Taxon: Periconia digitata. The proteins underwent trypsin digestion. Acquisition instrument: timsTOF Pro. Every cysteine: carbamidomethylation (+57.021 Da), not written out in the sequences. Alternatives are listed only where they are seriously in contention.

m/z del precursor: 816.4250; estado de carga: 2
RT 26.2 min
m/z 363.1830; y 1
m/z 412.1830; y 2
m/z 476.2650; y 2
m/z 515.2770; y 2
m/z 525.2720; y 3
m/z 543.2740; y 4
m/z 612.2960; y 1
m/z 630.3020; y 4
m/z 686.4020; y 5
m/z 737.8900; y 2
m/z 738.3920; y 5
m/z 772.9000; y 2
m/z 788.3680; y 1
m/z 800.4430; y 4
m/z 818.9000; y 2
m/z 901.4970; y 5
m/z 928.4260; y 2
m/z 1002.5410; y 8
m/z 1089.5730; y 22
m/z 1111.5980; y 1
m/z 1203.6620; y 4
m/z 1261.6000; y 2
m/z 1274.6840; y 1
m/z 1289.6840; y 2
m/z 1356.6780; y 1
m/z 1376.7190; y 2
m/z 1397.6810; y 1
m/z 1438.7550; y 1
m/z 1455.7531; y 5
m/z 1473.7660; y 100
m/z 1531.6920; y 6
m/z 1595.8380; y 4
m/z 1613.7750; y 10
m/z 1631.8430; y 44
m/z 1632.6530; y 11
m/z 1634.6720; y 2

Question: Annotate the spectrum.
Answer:
* 363.1830 = y3 +SEK
* 476.2650 = y4 +L
* 686.4020 = y6 +PL
* 800.4430 = y7 +N
* 901.4970 = y8 +T
* 1002.5410 = y9 +T
* 1089.5730 = y10 +S
* 1289.6840 = y12 +SI
* 1376.7190 = y13 +S
* 1473.7660 = y14 +P
* 772.9000 = y15^2+ +A
* 543.2740 = b6
* 630.3020 = b7 +S
* 1356.6780 = b14
* 1455.7531 = y14-H2O
* 412.1830 = b5-H2O
* 525.2720 = b6-H2O
* 612.2960 = b7-H2O
* 928.4260 = b10-H2O
* 515.2770 = a6
* 1631.8430 = parent

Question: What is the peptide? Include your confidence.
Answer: SAPSSISTTNPLLSEK - very strong

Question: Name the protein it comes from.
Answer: Glutaredoxin (PDIGIT_LOCUS5215, A0A9W4XP53), residues 153 to 168.

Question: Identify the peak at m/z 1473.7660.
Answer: The identity of the m/z 1473.7660 peak is y14: the last 14 residues (PSSISTTNPLLSEK), charge 1+.